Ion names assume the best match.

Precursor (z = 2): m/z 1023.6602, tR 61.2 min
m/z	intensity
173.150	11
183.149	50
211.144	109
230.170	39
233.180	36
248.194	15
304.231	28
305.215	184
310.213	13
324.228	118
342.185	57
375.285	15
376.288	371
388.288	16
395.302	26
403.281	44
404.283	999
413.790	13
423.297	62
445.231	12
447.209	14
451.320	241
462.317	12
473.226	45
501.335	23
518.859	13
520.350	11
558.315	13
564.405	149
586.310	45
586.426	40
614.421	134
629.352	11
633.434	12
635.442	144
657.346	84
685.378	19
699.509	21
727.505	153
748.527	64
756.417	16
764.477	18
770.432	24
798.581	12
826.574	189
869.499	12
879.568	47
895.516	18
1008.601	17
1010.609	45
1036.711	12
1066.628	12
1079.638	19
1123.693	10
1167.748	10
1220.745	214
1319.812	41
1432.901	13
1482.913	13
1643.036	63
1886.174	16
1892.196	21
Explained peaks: 451.320 [y1], 564.405 [y2], 635.442 [y3], 748.527 [y4], 879.568 [y5], 1010.609 [y6], 1123.693 [y7], 1220.745 [y8], 1319.812 [y9], 1432.901 [y10], 1643.036 [y12], 404.283 [b1], 501.335 [b2], 614.421 [b3], 727.505 [b4], 826.574 [b5], 1036.711 [b7], 1167.748 [b8], 1482.913 [b11], 376.288 [a1], 586.426 [a3], 699.509 [a4], 798.581 [a5], 183.149 [int PI-CO], 211.144 [int PI], 310.213 [int IVP], 324.228 [int PII], 342.185 [int PIM], 423.297 [int PIIV], 447.209 [int MMLA], 473.226 [int PIMM], 520.350 [int PIIVP], 586.310 [int PIMML], 633.434 [int PIIVPI], 657.346 [int PIMMLA], 305.215 [cleaved tag]
Rank 1: [+304.2071]-VPIIVPIMMLAIK[+304.2071] (prob. 99%)
Mods: a TMTpro tag on the N-terminus and a TMTpro tag on K13; Chemical formula: C85[13C]14H174N16[15N]4O20S2; Bond coverage: 12 of 12; Observed mass: 2045.306 Da; Residues whose order the peaks leave open: none

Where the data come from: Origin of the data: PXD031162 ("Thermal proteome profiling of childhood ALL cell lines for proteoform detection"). Material from Homo sapiens was analysed. The sample: material: cells; health: childhood B cell precursor acute lymphoblastic leukemia; extract: soluble protein after heat treatment; fraction: 56. The proteins were cleaved with trypsin. Acquisition: HCD on Q Exactive HF.